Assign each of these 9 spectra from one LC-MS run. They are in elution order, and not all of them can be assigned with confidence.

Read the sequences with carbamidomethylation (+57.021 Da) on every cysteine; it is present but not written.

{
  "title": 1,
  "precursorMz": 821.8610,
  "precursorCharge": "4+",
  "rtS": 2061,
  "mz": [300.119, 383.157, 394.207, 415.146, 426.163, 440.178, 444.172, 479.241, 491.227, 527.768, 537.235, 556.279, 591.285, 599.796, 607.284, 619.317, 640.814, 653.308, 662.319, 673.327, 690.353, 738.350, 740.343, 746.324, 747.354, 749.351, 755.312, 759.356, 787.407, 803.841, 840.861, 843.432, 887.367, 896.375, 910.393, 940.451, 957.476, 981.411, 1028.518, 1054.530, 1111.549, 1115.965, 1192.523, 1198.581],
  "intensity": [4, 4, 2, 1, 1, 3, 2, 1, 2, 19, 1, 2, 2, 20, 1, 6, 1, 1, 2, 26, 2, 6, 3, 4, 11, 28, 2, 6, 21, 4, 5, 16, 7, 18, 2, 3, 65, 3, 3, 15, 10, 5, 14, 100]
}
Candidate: GPAGPP[+15.9949]GGP[+15.9949]GDKGDP[+15.9949]GEDGQP[+15.9949]GPDGPP[+15.9949]GPAGTTGQR
Conf.: 35%
Alternatives: none found
Measured neutral mass: 3283.415 Da
Peaks accounted for: 300.119: int P[+15.9949]GE | 383.157: int P[+15.9949]GPD | 394.207: y8^2 | 415.146: int DP[+15.9949]GE | 440.178: int P[+15.9949]GPDG | 479.241: y10^2 | 527.768: y11^2 | 537.235: int P[+15.9949]GPDGP | 556.279: y12^2 | 607.284: b8 | 619.317: y6 | 653.308: y14-H2O^2 | 662.319: y14^2 | 673.327: y7-NH3 | 690.353: y7 | 738.350: y16-H2O^2 | 746.324: b17^2 | 747.354: y16^2 | 787.407: y8 | 803.841: b18^2 | 887.367: b20-H2O^2 | 896.375: b20^2 | 940.451: y10-NH3 | 957.476: y10 | 981.411: b22^2 | 1054.530: y11 | 1111.549: y12 | 1115.965: b25^2 | 1192.523: b14

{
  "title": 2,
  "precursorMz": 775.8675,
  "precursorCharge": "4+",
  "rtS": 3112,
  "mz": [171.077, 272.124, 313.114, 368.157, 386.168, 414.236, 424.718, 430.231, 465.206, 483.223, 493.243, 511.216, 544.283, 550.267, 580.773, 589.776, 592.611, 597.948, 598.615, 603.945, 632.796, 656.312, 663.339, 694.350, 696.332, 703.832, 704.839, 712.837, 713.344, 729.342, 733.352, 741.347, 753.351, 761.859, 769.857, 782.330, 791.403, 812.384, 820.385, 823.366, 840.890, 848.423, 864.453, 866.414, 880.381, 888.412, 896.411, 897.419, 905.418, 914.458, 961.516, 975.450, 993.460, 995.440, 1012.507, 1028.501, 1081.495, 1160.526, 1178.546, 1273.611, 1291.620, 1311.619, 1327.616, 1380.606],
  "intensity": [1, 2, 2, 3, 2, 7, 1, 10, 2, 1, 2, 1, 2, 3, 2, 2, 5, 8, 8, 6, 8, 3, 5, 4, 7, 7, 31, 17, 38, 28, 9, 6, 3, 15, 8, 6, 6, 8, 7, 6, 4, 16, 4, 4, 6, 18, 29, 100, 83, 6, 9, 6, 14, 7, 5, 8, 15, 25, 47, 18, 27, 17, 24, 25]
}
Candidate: GDTGPP[+15.9949]GPQGLQGLP[+15.9949]GTGGP[+15.9949]P[+15.9949]GENGKP[+15.9949]GEP[+15.9949]GPK
Conf.: 15%
Alternatives: GDTGPP[+15.9949]GPQGLQGLP[+15.9949]GTGGPP[+15.9949]GENGKP[+15.9949]GEP[+15.9949]GP[+15.9949]K [10%]; GDTGPP[+15.9949]GPQGLQGLP[+15.9949]GTGGP[+15.9949]PGENGKP[+15.9949]GEP[+15.9949]GP[+15.9949]K [10%]
The peaks do not settle the modification site.
Measured neutral mass: 3099.441 Da
Peaks accounted for (best match): 171.077: int P[+15.9949]G | 272.124: int P[+15.9949]GT | 313.114: b4-H2O | 386.168: int P[+15.9949]GTGG | 414.236: y4 | 493.243: int PP[+15.9949]GPQ | 603.945: y19^3 | 656.312: y13^2 | 703.832: y14-H2O^2 | 712.837: y14^2 | 713.344: y7 | 741.347: y15^2 | 769.857: y16^2 | 820.385: y17^2 | 823.366: b9 | 880.381: b10 | 896.411: y19-H2O^2 | 905.418: y19^2 | 975.450: b11-H2O | 993.460: b11 | 1012.507: y10 | 1160.526: b13-H2O | 1178.546: b13 | 1273.611: b14-H2O | 1291.620: b14 | 1311.619: y13

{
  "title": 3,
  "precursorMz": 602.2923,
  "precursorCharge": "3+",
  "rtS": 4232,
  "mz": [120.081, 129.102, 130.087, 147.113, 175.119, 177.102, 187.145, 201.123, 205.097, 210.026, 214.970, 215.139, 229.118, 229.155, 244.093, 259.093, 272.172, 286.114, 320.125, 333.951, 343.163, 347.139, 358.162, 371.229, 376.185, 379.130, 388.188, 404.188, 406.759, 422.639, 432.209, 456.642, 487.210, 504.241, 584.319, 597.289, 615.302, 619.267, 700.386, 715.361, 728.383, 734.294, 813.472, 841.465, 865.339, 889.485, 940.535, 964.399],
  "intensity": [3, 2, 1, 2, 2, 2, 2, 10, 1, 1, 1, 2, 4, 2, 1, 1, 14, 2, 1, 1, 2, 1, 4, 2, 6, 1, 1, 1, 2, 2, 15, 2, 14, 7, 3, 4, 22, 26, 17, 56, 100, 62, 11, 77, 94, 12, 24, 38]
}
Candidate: KLEDEILVMDDQNN[+0.9840]K
Conf.: 75%
Alternatives: KLEDEILVMDDQN[+0.9840]NK [20%]
The peaks do not settle the modification site.
Protein's organism: Homo sapiens
Measured neutral mass: 1803.855 Da
Peaks accounted for (best match): 129.102: y1-H2O | 130.087: y1-NH3 | 147.113: y1 | 244.093: int DQ | 358.162: int LED | 371.229: b3 | 376.185: y3 | 487.210: y4-NH3 | 504.241: y4 | 597.289: b5-H2O | 615.302: b5 | 619.267: y5 | 700.386: a6 | 728.383: b6 | 734.294: y6 | 813.472: a7 | 841.465: b7 | 865.339: y7 | 940.535: b8 | 964.399: y8

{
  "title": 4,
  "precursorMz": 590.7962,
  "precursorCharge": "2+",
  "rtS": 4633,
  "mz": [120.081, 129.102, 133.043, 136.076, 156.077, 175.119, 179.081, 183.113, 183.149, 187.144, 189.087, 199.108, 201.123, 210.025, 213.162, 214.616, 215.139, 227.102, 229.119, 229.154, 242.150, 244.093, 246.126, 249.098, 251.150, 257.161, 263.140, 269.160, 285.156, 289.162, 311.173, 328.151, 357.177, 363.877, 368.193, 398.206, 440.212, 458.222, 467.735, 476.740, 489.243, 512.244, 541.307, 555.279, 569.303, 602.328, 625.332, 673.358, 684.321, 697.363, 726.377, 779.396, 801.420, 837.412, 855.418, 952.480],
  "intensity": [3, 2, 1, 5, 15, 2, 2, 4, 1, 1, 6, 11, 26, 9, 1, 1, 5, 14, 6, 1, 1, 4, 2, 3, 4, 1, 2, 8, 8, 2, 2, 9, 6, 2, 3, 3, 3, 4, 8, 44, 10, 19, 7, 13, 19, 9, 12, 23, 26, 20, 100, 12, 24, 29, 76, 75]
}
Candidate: DLPETLNELH
Conf.: 99%
Alternatives: none found
Protein's organism: Homo sapiens
Measured neutral mass: 1179.578 Da
Termini: one end was not made by the enzyme
Order not fixed by the main ion series: D1-L2
Peaks accounted for: 156.077: y1 | 187.144: int TL-CO | 199.108: int PE-CO | 201.123: a2 | 215.139: int TL | 227.102: int PE | 229.119: b2 | 244.093: int NE | 251.150: y2-H2O | 269.160: y2 | 328.151: int PET | 357.177: int LNE | 398.206: y3 | 458.222: int ETLN | 467.735: y8-H2O^2 | 476.740: y8^2 | 512.244: y4 | 555.279: int PETLN | 625.332: y5 | 684.321: int PETLNE | 726.377: y6 | 837.412: y7-H2O | 855.418: y7 | 952.480: y8

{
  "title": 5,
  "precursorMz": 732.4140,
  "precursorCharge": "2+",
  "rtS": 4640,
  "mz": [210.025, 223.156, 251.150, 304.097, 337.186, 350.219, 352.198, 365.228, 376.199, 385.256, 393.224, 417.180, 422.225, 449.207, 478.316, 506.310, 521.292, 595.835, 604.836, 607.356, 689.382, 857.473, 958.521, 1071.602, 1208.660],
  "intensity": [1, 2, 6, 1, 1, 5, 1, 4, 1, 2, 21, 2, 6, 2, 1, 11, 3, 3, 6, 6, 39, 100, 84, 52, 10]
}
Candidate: [+43.0058]-VLHLTPAPAVSSTK
Conf.: 80%
Alternatives: none found
Measured neutral mass: 1462.813 Da
Peaks accounted for: 223.156: int LH-CO | 251.150: int LH | 337.186: int PAPA | 352.198: int HLT | 365.228: a3 | 393.224: b3 | 422.225: y4 | 478.316: a4 | 506.310: b4 | 521.292: y5 | 595.835: y12-H2O^2 | 604.836: y12^2 | 607.356: b5 | 689.382: y7 | 857.473: y9 | 958.521: y10 | 1071.602: y11 | 1208.660: y12

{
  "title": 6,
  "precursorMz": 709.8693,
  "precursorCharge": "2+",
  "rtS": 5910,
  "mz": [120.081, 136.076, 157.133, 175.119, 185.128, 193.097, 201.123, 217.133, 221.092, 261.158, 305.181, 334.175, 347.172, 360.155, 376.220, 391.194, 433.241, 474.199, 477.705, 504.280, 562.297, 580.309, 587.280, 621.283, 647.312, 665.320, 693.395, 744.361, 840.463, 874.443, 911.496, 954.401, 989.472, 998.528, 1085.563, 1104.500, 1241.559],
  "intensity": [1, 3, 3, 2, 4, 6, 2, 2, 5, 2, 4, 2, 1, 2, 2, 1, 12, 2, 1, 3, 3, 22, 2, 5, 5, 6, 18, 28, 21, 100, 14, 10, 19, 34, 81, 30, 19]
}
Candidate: GYISSAFLFGATGK
Conf.: 99%
Alternatives: none found
Protein's organism: Homo sapiens
Measured neutral mass: 1417.724 Da
Termini: one end was not made by the enzyme
Order not fixed by the main ion series: G1-Y2, T12-K14
Peaks accounted for: 120.081: immonium F | 136.076: immonium Y | 193.097: a2 | 201.123: int IS | 221.092: b2 | 261.158: int FL | 305.181: y3 | 334.175: b3 | 376.220: y4 | 433.241: y5 | 562.297: y6-H2O | 580.309: y6 | 693.395: y7 | 840.463: y8 | 911.496: y9 | 998.528: y10 | 1085.563: y11

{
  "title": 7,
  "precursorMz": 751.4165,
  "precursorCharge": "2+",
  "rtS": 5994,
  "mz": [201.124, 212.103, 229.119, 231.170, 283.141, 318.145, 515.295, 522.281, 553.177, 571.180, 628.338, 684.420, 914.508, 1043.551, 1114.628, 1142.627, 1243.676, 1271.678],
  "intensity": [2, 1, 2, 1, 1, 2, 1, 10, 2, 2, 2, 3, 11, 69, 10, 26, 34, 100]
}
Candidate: IRPLGFTEEVEVI
Conf.: 90%
Alternatives: none found
Protein's organism: Homo sapiens
Measured neutral mass: 1500.818 Da
Termini: one end was not made by the enzyme
Order not fixed by the main ion series: I1-F6, T7-E8, V12-I13
Peaks accounted for: 201.124: int EV-CO | 229.119: int EV | 231.170: y2 | 522.281: b9^2 | 684.420: b6 | 914.508: b8 | 1043.551: b9 | 1114.628: a10 | 1142.627: b10 | 1243.676: a11 | 1271.678: b11

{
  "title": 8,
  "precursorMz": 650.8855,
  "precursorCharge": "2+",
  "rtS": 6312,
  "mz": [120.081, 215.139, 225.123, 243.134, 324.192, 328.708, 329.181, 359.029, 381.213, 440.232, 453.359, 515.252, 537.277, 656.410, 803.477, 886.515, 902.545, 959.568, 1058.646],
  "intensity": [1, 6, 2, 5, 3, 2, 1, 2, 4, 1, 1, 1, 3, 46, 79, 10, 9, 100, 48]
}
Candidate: ELVGVFPTLIGR
Conf.: 90%
Alternatives: none found
Protein's organism: Homo sapiens
Measured neutral mass: 1299.756 Da
Termini: one end was not made by the enzyme
Order not fixed by the main ion series: E1-L2, P7-R12
Peaks accounted for: 120.081: immonium F | 215.139: a2 | 225.123: b2-H2O | 243.134: b2 | 324.192: b3-H2O | 328.708: y6^2 | 381.213: b4-H2O | 656.410: y6 | 803.477: y7 | 902.545: y8 | 959.568: y9 | 1058.646: y10

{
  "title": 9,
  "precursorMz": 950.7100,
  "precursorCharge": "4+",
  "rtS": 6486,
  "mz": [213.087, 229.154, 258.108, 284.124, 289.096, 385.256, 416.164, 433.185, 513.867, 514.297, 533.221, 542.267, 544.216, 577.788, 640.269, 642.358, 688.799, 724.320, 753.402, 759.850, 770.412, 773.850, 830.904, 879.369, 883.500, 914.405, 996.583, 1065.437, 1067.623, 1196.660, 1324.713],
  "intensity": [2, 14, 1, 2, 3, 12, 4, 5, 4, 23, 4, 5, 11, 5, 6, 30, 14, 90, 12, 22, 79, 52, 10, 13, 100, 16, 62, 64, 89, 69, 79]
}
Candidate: APDAGGCLHADPDLGVLCPTGCQLQEALLQQERPI
Conf.: 90%
Alternatives: none found
Protein's organism: Homo sapiens
Measured neutral mass: 3798.811 Da
Termini: one end was not made by the enzyme
Order not fixed by the main ion series: A1-D3, A4-H9, A10-D11, P12-G15, L17-L24, P34-I35
Peaks accounted for: 213.087: int PD | 229.154: y2 | 258.108: int QE | 284.124: b3 | 289.096: int CQ | 385.256: y3 | 514.297: y4 | 533.221: b11^2 | 542.267: int QQER | 544.216: int PTGCQ | 642.358: y5 | 724.320: b15^2 | 770.412: y6 | 773.850: b16^2 | 879.369: b9 | 883.500: y7 | 996.583: y8 | 1065.437: b11 | 1067.623: y9 | 1196.660: y10 | 1324.713: y11

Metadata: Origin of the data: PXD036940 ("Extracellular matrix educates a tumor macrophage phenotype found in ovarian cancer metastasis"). Origin (species): Homo sapiens. The study asks whether the tumor extracellular matrix directly educates tumor-associated macrophage phenotypes in ovarian cancer omental metastasis. Patient metastatic tissues were decellularized, and their ECM composition was profiled by ECM-focused proteomics; these profiles were grouped into ECM composition groups and related to disease score and immune cell counts. Monocytes were then cultured on the decellularized tissues. Decellularized tissue sections; ECM enriched, solubilized in 8 M urea, reduced, alkylated, Lys-C and trypsin digested; label-free nanoUPLC-MS/MS (Orbitrap), Mascot search. The peptides result from digestion with trypsin. Source instrument: Q Exactive.